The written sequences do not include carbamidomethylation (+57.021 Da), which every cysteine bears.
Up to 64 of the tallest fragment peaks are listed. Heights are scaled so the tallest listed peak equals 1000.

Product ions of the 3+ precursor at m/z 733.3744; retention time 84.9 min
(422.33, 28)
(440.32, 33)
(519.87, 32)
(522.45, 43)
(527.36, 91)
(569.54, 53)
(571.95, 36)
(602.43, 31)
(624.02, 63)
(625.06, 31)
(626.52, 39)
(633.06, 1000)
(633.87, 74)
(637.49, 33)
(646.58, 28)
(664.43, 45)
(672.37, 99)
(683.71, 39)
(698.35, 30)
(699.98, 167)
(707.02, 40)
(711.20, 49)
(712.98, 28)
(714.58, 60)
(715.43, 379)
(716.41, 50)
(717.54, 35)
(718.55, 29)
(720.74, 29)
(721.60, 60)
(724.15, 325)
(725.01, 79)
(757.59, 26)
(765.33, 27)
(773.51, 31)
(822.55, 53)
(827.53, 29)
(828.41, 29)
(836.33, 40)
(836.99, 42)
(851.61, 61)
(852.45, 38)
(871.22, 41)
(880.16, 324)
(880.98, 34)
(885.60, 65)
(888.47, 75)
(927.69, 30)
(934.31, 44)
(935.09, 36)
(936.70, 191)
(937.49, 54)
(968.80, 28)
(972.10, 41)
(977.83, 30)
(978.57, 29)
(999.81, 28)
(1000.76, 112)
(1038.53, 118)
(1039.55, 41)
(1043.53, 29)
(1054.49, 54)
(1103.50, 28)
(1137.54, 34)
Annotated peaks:
| m/z | ion |
|---|---|
| 527.36 | y5 |
| 664.43 | y6 +H |
| 822.55 | y8 +SA |
| 1038.53 | y10 +TD |
| 1137.54 | y11 +V |
| 851.61 | y16 2+ |
| 880.16 | y17 2+ +G |
| 936.70 | y18 2+ +L |
| 972.10 | y19 2+ +A |
| 1000.76 | y20 2+ +G |
| 699.98 | y21 3+ +P |
| 440.32 | b5 |
| 1039.55 | y10 iso1 |
Top hit: TPGALGSTFQTVTDSAHPVSPK
Assignment confidence: 0.99
Modifications: none
From protein: Uncharacterized protein (CGI_10023675, K1RFU1)

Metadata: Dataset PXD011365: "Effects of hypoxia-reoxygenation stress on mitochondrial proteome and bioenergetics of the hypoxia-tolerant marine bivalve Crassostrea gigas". Species: Magallana gigas. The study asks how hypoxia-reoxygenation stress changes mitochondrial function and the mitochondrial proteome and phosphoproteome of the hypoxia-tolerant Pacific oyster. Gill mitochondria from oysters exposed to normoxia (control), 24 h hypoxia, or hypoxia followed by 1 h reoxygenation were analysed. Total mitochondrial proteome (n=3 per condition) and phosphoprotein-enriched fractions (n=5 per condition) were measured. The sample: material: gill mitochondria; extract: phosphoprotein-enriched mitochondrial proteins. For digestion, trypsin was used. These are CID spectra. Fragments were measured at unit resolution, so match them within 0.5 m/z.